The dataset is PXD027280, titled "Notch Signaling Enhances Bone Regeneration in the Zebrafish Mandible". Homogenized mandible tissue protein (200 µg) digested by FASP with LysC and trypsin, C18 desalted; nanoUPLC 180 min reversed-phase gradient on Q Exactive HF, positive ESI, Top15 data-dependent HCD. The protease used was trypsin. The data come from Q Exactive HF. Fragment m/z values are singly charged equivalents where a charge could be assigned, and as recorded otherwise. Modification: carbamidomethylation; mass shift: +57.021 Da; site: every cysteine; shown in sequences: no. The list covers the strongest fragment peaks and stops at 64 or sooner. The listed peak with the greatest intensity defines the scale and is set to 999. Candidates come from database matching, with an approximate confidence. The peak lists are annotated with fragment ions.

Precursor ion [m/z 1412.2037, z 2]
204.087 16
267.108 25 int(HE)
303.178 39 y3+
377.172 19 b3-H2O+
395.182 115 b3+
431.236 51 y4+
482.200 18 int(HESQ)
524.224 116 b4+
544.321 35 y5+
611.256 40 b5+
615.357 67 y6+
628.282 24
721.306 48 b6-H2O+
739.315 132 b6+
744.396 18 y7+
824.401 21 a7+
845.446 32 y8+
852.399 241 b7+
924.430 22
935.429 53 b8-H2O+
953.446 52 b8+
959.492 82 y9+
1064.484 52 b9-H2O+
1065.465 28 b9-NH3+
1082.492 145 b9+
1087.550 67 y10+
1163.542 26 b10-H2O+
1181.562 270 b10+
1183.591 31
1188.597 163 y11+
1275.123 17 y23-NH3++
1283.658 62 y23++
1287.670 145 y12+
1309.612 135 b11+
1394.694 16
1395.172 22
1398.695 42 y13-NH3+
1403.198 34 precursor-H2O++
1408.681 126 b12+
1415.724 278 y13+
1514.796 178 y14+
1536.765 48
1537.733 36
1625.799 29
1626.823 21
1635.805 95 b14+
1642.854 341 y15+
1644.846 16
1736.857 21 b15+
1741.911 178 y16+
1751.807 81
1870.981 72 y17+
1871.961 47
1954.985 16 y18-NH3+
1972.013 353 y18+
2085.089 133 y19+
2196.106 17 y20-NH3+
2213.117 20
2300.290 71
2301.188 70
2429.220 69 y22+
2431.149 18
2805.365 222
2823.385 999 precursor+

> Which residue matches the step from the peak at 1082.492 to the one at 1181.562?
The step is 99.070; valine (V) has residue mass 99.068 and matches it.

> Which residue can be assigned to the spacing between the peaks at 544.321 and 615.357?
Delta = 71.036; match: alanine (A) (residue mass 71.037).

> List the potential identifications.
AWHESQITEVQVQVTQNTEALQGAR (99%)

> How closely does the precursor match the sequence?
The calculated m/z is 1412.2046, so the error is -0.7 ppm.

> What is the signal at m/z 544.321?
The ion y5+ accounts for m/z 544.321: the last 5 residues (LQGAR), charge 1+.

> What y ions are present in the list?
y3, y4, y5, y6, y7, y8, y9, y10, y11, y12, y13, y14, y15, y16, y17, y18, y19, y22 and y23.